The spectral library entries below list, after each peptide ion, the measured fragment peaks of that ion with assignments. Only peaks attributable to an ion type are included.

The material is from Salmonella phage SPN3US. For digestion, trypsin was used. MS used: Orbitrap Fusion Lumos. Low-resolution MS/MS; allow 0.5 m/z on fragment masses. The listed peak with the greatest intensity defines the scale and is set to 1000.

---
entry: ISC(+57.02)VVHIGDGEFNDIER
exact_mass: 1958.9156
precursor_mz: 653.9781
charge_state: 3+
mz_values: [110.10, 120.05, 173.12, 175.09, 201.24, 417.28, 532.28, 646.24, 696.35, 701.33, 793.37, 800.41, 880.49, 923.99, 979.40, 1151.49]
intensity_values: [288, 377, 432, 395, 533, 329, 386, 302, 297, 447, 394, 502, 545, 1000, 363, 616]
ann: ["H immonium", "F immonium", "a2", "y1", "b2", "y3", "y4", "y5", "b6", "y12(2+)", "y6", "y14(2+)", "y15(2+)", "y16(2+)", "y8", "y10"]
Conf.: 99%

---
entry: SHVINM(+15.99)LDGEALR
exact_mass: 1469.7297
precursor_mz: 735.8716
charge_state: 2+
mz_values: [110.15, 158.13, 175.22, 197.21, 225.10, 324.19, 359.28, 437.29, 545.33, 660.22, 773.50, 1112.60, 1147.62]
intensity_values: [457, 155, 210, 130, 1000, 612, 129, 87, 349, 199, 92, 80, 113]
ann: ["H immonium", "y1-NH3", "y1", "a2", "b2", "b3", "y3", "b4", "y5", "y6", "y7", "b10", "y10"]
Conf.: 99%